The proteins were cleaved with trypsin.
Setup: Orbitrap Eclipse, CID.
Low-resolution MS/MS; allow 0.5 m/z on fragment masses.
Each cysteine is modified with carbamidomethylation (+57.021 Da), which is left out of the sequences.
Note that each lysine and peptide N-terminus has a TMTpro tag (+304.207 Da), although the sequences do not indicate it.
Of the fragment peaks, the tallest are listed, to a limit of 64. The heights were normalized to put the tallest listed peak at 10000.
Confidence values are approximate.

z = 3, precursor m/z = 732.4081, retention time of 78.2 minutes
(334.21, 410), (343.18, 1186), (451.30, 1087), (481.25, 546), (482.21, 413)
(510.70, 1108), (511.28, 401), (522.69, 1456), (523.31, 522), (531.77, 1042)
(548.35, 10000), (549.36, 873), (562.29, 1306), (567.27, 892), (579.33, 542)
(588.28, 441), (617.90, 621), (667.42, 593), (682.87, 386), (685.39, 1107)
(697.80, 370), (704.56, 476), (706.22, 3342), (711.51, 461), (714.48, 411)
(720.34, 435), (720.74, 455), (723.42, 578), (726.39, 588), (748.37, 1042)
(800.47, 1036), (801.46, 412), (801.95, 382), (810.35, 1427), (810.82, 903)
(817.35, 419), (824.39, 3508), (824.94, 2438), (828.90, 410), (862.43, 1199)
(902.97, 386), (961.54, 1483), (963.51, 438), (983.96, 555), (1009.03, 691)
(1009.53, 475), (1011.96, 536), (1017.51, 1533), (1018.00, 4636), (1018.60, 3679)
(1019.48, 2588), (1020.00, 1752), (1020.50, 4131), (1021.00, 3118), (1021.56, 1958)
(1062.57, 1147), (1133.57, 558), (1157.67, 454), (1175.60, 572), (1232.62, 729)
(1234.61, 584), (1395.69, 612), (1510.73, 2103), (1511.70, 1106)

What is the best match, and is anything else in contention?
SGLWNVTLGYDHPK, probability 0.99

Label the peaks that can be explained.
y3^2 = 343.18, y1 = 451.30, y6^2 = 510.70, b7-H2O^2 = 522.69, b7^2 = 531.77, y2 = 548.35, y2 M+1 = 549.36, b3 = 562.29, y7^2 = 567.27, b8-H2O^2 = 579.33, b8^2 = 588.28, y8^2 = 617.90, y3 = 685.39, precursor-H2O^3 = 726.39, b4 = 748.37, y4 = 800.47, y4 M+1 = 801.46, y11^2 = 817.35, b12^2 = 824.39, b5 = 862.43, y13^2 = 902.97, b6 = 961.54, y5 = 963.51, y6 = 1020.50, b7 = 1062.57, y7 = 1133.57, b8-H2O = 1157.67, b8 = 1175.60, b9 = 1232.62, y8 = 1234.61, b10 = 1395.69, b11 = 1510.73, b11 M+1 = 1511.70

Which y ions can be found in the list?
y1, y2, y3, y4, y5, y6, y7, y8, y11 and y13.

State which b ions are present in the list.
b3, b4, b5, b6, b7, b8, b9, b10, b11 and b12.

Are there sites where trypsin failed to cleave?
There are none.